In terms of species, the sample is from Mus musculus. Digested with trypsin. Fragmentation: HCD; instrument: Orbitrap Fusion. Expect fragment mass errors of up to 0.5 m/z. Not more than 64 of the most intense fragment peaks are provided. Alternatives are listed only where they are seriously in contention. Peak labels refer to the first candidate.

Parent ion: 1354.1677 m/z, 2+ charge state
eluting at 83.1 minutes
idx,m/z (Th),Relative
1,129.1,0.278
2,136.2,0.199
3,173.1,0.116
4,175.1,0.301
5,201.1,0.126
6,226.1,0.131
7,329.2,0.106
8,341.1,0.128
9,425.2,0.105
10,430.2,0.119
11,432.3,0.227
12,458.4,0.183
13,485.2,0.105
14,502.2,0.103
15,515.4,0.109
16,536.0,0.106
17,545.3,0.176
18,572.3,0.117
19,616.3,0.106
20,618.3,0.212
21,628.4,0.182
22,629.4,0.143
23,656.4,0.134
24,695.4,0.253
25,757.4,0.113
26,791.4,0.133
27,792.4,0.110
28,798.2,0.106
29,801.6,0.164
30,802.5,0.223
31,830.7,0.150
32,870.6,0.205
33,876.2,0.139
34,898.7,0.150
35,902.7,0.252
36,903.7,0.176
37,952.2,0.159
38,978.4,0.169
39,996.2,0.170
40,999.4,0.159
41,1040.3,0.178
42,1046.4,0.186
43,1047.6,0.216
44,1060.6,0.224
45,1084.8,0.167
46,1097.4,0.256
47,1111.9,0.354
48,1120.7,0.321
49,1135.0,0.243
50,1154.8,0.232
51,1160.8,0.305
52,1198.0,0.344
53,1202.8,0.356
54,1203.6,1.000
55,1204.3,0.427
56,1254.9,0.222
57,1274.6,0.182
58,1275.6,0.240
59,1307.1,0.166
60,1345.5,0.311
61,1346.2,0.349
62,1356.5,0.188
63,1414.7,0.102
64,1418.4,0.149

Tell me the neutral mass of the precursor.
2706.321 Da, from (m/z − 1.00728) × 2.

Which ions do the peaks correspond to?
y1 +R	175.1
y3 +KE	432.3
y5 +AD	618.3
y7 +AL	802.5
y9 +EE	1060.6
y11 +TL	1274.6
y18^2+	996.2
y20^2+ +TT	1097.4
y21^2+ +D	1154.8
b2 +SL	201.1
b3 +Q	329.2
b5 +AD	515.4
b6 +T	616.3
b10	1047.6
b23^2+	1202.8
a2	173.1
precursor-H2O^2+	1345.5

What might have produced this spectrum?
SLQADTTNTDTALTTLEEALADKER
Posterior probability: 99%
Competing matches: none